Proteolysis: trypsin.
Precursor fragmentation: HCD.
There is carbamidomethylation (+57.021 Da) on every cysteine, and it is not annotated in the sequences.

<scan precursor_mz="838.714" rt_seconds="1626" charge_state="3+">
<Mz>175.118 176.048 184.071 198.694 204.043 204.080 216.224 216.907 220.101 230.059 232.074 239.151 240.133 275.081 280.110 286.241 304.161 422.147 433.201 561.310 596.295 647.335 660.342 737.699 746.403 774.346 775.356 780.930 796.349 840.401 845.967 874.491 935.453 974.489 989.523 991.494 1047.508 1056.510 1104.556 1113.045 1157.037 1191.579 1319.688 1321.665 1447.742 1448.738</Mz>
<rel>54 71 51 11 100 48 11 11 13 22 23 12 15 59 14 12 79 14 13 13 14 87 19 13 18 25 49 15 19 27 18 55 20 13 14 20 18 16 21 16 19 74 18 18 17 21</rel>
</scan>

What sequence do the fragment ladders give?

With m/z 838.714 and charge 3+, the precursor has a neutral mass of 2513.120 Da.

y ladder as read from the C-terminus, with water plus a proton (19.018) as the base:
y1 175.118: +156.100 = R
y2 304.161: +129.043 = E
y3 433.201: +129.040 = E
y5 647.335: +214.134 = possibly L/I + T
y6 746.403: +99.068 = V
y7 874.491: +128.088 = K
y8 989.523: +115.032 = D
y9 1104.556: +115.033 = D
y10 1191.579: +87.023 = S
y11 1319.688: +128.109 = K
y12 1447.742: +128.054 = Q
MH+ minus the last y ion: 1066.39 = a gap, left open

b series read N-terminus first; origin at a proton (1.007):
b1 204.043: +203.036 = C(+57.02) with the terminal +43.01
b2 275.081: +71.038 = A

b 275.081 plus y 1447.742 differs from the neutral mass plus two protons by 792.31 = a gap, left open

Reading, N- to C-terminus: [Carbamyl]-CA<gap 792.31>QKSDDKV<gap 214.134>EER (unresolved stretches are given as masses).

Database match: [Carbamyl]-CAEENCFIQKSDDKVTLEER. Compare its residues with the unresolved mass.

792.31 Da is EENC[Carbamidomethyl]FI, whose residues add up to 792.311.
214.134 Da is TL, whose residues add up to 214.132.
Peptide mass: 2513.116 Da (calculated).

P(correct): 99%
Annotated peaks: 175.118 [y(1)+], 304.161 [y(2)+], 433.201 [y(3)+], 647.335 [y(5)+], 746.403 [y(6)+], 874.491 [y(7)+], 989.523 [y(8)+], 1104.556 [y(9)+], 1191.579 [y(10)+], 596.295 [y(10)++], 1319.688 [y(11)+], 660.342 [y(11)++], 1447.742 [y(12)+], 991.494 [y(16)++], 204.043 [b(1)+], 275.081 [b(2)+], 176.048 [a(1)+], 422.147 [int. NCF], 1448.738 [y(12)+ iso1]